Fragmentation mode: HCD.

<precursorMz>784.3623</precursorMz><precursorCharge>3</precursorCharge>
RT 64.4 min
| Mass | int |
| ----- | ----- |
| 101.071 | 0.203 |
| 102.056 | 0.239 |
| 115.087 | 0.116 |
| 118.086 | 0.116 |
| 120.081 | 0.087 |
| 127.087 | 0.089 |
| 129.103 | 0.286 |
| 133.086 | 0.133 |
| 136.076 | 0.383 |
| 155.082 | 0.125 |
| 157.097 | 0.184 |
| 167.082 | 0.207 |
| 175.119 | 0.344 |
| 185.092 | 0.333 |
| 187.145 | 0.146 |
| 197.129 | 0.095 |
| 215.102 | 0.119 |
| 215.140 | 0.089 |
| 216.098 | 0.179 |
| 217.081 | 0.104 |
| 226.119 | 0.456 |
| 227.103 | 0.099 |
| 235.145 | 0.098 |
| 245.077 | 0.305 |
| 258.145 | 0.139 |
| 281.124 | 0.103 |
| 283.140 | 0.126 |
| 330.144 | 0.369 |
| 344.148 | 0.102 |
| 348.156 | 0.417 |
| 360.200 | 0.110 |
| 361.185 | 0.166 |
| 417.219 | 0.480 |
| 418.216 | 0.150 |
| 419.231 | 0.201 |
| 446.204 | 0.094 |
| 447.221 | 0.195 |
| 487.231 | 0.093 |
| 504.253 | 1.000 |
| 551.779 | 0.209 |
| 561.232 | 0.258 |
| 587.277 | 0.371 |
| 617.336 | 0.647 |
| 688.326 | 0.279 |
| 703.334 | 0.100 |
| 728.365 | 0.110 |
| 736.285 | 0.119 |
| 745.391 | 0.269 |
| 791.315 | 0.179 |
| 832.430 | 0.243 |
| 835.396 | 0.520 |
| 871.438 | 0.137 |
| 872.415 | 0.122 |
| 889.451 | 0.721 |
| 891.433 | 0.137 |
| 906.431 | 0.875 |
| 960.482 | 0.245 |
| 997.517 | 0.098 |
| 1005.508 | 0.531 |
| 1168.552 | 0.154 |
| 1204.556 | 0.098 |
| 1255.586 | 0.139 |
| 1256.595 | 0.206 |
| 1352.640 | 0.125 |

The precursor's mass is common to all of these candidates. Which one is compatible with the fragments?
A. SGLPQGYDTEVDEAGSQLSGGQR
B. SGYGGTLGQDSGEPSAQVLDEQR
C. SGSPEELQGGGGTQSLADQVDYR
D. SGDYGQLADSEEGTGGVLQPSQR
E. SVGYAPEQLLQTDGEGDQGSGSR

Result: A, SGLPQGYDTEVDEAGSQLSGGQR.

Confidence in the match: 99%
Interpreted peaks: 101.071 is Imm-Q | 102.056 is Imm-E | 136.076 is Imm-Y | 175.119 is y1 | 216.098 is int(AGS) | 258.145 is b3 | 283.140 is int(PQG) | 330.144 is int(SGGQ) | 344.148 is int(EVD) | 360.200 is y3 | 417.219 is y4 | 446.204 is int(PQGY) | 487.231 is y5-NH3 | 504.253 is y5 | 561.232 is int(PQGYD) | 617.336 is y6 | 703.334 is b7 | 728.365 is y7-NH3 | 745.391 is y7 | 832.430 is y8 | 871.438 is y9-H2O | 872.415 is y9-NH3 | 889.451 is y9 | 960.482 is y10 | 1204.556 is y12